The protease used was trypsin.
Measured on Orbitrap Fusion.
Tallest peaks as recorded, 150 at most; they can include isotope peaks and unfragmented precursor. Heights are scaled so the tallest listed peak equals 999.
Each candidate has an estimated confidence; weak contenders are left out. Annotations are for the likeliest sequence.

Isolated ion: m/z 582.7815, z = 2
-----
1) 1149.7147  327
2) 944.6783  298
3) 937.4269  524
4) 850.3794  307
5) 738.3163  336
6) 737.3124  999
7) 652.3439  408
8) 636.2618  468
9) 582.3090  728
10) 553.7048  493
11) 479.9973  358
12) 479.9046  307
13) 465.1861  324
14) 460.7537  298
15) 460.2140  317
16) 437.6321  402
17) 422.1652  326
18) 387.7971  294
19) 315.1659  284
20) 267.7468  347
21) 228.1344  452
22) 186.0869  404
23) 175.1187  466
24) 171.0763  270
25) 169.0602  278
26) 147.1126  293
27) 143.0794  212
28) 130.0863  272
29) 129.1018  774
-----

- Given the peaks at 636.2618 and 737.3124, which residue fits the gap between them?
  gap=101.0506; residue=threonine (T); residue mass=101.0477

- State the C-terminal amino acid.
  Residue: lysine (K).

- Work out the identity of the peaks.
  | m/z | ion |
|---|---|
| 737.3124 | y6 |
| 129.1018 | y1-H2O |
| 937.4269 | y8 |
| 636.2618 | y5 |
| 228.1344 | b2 |
| 738.3163 | y6 isotope |
| 422.1652 | y3 |
| 460.2140 | y8-H2O++ |
| 147.1126 | y1 |
| 315.1659 | b3 |
| 130.0863 | y1-NH3 |

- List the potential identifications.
  INSITVDNC(cm)K [secure]

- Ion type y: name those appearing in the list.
  y1, y3, y5, y6 and y8.

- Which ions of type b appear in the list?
  b2 and b3.

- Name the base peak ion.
  The m/z 737.3124 peak is y6, meaning the last 6 residues (TVDNCK), charge 1+.

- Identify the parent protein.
  Adenylyl cyclase-associated protein (A0A480VUQ3), residues 367 to 376 (other genes whose proteins hold it: 1).